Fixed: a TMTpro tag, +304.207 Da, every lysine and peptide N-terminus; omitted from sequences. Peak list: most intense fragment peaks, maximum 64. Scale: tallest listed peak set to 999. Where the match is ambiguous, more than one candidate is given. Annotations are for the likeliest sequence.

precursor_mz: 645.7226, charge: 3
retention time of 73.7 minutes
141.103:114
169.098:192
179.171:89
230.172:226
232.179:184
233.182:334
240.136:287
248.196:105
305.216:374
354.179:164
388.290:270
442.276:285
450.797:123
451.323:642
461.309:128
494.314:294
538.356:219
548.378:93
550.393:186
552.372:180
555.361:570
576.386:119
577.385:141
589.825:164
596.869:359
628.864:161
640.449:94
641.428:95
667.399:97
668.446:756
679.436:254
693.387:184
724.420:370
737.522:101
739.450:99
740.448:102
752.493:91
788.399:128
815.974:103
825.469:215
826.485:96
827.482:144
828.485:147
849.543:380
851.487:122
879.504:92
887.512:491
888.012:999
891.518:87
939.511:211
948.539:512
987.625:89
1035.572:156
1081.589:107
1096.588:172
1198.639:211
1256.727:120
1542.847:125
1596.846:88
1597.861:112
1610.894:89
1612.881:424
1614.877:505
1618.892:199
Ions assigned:
m/z 451.32: y1 +K
m/z 550.39: y2 +V
m/z 679.44: y3 +E
m/z 851.49: y5 +GD
m/z 948.54: y6 +P
m/z 1035.57: y7 +S
m/z 1198.64: y8 +Y
m/z 737.52: b1 +K
m/z 450.80: b2²⁺ +Y
m/z 987.63: b3 +S
m/z 494.31: b3²⁺
m/z 1256.73: b6 +PGD
m/z 628.86: b6²⁺
m/z 693.39: b7²⁺ +E
m/z 305.22: intact tag
Match: KYSPGDEVK, 0.99
PTMs: only the fixed ones
Formula: C69[13C]21H146N14[15N]6O25
Calculated mass: 1934.1295 Da
Matched intensity: 25%
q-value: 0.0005
From protein: Protein RRP5 homolog (Pdcd11, Q6NS46)
Position in protein: 496-504
Precursor neutral mass: 1934.146 Da
Residues whose order the peaks leave open: G5-D6

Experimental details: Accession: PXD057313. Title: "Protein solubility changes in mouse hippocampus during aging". The sample was taken from Mus musculus. Conditions of this sample: run type: fraction series; material: hippocampus; fraction: 6. The proteins had been digested by trypsin. Instrument: Orbitrap Exploris 480 (fragmentation by HCD).